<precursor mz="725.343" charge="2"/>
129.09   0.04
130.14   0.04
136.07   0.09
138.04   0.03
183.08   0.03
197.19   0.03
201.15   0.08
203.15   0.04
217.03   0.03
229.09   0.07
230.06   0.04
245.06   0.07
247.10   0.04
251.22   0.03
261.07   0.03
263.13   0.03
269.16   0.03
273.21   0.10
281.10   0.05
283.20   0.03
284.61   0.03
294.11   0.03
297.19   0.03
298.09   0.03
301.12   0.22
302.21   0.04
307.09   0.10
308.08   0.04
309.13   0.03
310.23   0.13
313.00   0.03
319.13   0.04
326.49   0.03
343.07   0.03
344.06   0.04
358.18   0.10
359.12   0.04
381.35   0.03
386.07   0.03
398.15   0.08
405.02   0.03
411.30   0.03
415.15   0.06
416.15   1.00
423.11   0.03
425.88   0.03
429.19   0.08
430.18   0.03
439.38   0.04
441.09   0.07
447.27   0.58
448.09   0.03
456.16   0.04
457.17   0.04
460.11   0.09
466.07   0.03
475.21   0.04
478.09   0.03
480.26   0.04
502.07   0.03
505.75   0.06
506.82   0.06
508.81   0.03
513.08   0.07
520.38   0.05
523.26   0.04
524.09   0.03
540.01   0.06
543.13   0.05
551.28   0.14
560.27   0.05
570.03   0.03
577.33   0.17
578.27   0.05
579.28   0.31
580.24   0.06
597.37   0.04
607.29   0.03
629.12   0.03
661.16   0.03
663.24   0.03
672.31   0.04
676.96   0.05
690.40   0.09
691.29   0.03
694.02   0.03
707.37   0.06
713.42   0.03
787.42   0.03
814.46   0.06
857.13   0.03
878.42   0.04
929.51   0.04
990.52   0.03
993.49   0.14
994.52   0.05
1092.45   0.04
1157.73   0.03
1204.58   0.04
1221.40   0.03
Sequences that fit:
1) LDEVDTSLGPEM[Oxidation]K 90%
PTMs: oxidation on M12 | Calculated mass: 1448.6705 Da | Share of listed intensity explained: 16% | Bond coverage: 8 of 12 | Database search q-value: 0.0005 | Source protein: Carbamoyl phosphate synthase large chain (carB, B8I773) | Location: 896-908 | Precursor neutral mass: 1448.671 Da | Residues the ladder does not order: L1-D2, T6-S7, P10-E11, M12-K13
Peaks accounted for:
129.09 → y1-H2O
201.15 → a2
229.09 → b2
294.11 → y2
358.18 → b3
429.19 → a4
520.38 → y4
560.27 → y5-NH3
577.33 → y5
578.27 → y5 13C
690.40 → y6
691.29 → y6 13C
878.42 → y8
993.49 → y9
994.52 → y9 13C
1204.58 → y11-NH3

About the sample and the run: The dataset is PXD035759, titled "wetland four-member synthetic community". Experimental condition: organism: Ruminiclostridium cellulolyticum + Desulfovibrio vulgaris + Methanospirillum hungatei + Methanosaeta concilii; strain: H10 + Hildenborough + JF-1 + GP6; material: cells (quad-culture cell pellet); medium: modified VM medium with 10 g/L cellulose. Peptides were produced with trypsin as the protease. Mass spectrometer LTQ Orbitrap Elite, fragmentation HCD. MS2 resolution: low (0.5 m/z tolerance).